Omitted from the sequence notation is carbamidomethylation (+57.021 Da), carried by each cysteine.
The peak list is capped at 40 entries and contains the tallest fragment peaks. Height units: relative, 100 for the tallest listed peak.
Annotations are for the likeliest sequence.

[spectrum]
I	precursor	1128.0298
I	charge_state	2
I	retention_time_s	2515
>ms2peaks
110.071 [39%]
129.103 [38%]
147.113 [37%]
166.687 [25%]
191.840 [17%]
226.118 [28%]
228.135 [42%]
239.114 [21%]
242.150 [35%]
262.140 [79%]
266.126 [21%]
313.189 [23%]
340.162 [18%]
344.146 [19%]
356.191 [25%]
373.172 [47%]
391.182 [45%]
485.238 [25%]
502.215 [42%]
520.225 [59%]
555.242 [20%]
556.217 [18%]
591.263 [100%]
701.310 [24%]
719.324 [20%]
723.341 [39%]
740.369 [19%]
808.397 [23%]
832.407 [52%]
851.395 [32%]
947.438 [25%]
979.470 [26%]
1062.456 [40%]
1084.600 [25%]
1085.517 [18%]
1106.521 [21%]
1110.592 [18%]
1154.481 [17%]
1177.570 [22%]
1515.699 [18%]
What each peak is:
* 147.11 = y(1)
* 262.14 = y(2)
* 391.18 = y(3)
* 520.23 = y(4)
* 591.26 = y(5)
* 719.32 = y(6)
* 832.41 = y(7)
* 947.44 = y(8)
* 1062.46 = y(9)
* 228.14 = b(2)
* 356.19 = b(3)
* 485.24 = b(4)
* 723.34 = b(6)
* 851.40 = b(7)
* 979.47 = b(8)
* 129.10 = y(1)-H2O
* 373.17 = y(3)-H2O
* 502.22 = y(4)-H2O
* 701.31 = y(6)-H2O
* 1515.70 = y(13)-NH3
* 239.11 = int(TH)
* 242.15 = int(LQ)
* 266.13 = int(HQ)
* 313.19 = int(LQA)
* 344.15 = int(LDD)
* 110.07 = imm. H
Suggested sequence: [+43.0058]-ALQETHQQTLDDLQAEEDK
Confidence: 99%
Calculated mass: 2254.0349 Da | Error: +4.5 ppm | Matched intensity: 77% | Bond coverage: 15 of 18 | Observed mass: 2254.045 Da | Order not fixed by the main ion series: A1-L2, T5-H6, T9-L10

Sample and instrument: Source organism: Homo sapiens. The sample: clinical group: histologically normal; time: adult; material: esophagus; extract: basic reversed-phase peptide fractionation; method: basic reversed-phase fractionation, LTQ Orbitrap Velos; fraction: 07. Digestion was done with trypsin. Method used for fragmentation: HCD.